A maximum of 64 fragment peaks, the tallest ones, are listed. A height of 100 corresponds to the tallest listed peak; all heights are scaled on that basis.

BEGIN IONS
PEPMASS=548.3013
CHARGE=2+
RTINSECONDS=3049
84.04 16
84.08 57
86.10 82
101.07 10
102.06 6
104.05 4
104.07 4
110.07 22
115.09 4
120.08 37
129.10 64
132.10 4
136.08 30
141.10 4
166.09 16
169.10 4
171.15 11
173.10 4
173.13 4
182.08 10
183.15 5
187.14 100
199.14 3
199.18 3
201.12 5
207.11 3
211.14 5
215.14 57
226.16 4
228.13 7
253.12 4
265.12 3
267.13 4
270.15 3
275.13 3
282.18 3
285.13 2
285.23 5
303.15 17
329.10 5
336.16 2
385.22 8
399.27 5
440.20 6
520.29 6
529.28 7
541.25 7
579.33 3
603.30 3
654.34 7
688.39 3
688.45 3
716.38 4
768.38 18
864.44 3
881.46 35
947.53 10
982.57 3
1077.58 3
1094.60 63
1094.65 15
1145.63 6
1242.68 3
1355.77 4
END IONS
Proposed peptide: TIINLTHHF, 99%
Precursor error: +0.7 ppm | Intensity explained: 49% | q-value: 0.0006 | Taxon: Homo sapiens
What each peak is:
187.14,a2
86.10,imm(L/I)
215.14,b2
120.08,imm(F)
881.46,y7
110.07,imm(H)
768.38,y6
303.15,y2
166.09,y1
228.13,internal IN
654.34,y5
541.25,y4
440.20,y3
275.13,internal HH
864.44,y7-NH3
285.13,y2-H2O

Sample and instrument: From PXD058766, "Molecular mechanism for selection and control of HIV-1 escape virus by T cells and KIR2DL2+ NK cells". The study covers Homo sapiens and Human immunodeficiency virus 1. The study examines how HLA-C*12:02-restricted CD8+ T cells select an HIV-1 Pol escape mutant (PolV472A) and how KIR2DL2+ NK cells recognise cells infected with it. HLA class I immunopeptidomes were profiled from CD4.221-C*12:02 cells infected with wild-type NL4-3 or the PolV472A mutant virus, each sample split into odd and even HPLC fraction pools. The sample: strain: CD4.221-C*12:02; material: B lymphoblastoid cells; treatment: HIV-1 NL4-3 PolV472A infection; genotype: virus Pol V472A mutant; time: 3 days post infection; extract: HLA class I peptides (W6/32 immunoprecipitation); fraction: even fraction pool. Which protease was used? None; the peptides were measured undigested. Instrument of acquisition: Q Exactive HF.